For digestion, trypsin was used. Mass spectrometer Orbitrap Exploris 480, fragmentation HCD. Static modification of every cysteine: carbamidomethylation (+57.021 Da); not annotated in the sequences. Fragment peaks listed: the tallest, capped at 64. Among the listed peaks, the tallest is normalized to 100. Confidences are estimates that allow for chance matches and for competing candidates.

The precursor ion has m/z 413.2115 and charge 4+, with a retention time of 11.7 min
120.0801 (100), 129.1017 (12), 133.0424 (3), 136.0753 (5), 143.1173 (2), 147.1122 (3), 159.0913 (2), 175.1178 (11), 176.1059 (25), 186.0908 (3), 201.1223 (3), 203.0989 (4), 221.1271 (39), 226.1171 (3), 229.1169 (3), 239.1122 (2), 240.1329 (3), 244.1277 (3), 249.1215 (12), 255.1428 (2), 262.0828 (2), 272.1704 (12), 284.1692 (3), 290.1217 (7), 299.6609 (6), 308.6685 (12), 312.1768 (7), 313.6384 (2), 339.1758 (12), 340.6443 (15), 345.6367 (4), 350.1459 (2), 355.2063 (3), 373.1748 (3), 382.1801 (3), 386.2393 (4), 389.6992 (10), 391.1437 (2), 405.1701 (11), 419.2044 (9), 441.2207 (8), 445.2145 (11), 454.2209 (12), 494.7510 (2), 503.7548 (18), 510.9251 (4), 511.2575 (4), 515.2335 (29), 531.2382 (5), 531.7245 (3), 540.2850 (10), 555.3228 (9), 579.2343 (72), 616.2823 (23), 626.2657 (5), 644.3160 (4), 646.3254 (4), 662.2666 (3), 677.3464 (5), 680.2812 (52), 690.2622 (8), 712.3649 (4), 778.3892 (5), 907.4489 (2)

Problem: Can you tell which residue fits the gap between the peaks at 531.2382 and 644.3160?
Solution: Taking the difference yields 113.0778, in agreement with leucine or isoleucine (L/I), residue mass 113.0841.

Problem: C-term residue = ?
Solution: Residue: arginine (R).

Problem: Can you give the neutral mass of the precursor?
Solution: 1648.817 Da; that is (m/z − 1.00728) times 4.

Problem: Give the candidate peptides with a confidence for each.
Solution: TEKDGIVETHVEHR
Probability correct: 0.99
Competing matches: n/a

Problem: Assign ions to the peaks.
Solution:
y1	175.1178
a2	203.0989
y2	312.1768
y5++	339.1758
y6++	389.6992
y3	441.2207
y7-H2O++	445.2145
y7++	454.2209
y8-H2O++	494.7510
y8++	503.7548
b5	531.2382
y4	540.2850
b6	644.3160
y11++	646.3254
y5	677.3464
y6	778.3892

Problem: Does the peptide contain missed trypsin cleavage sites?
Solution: Yes, 1: after K3.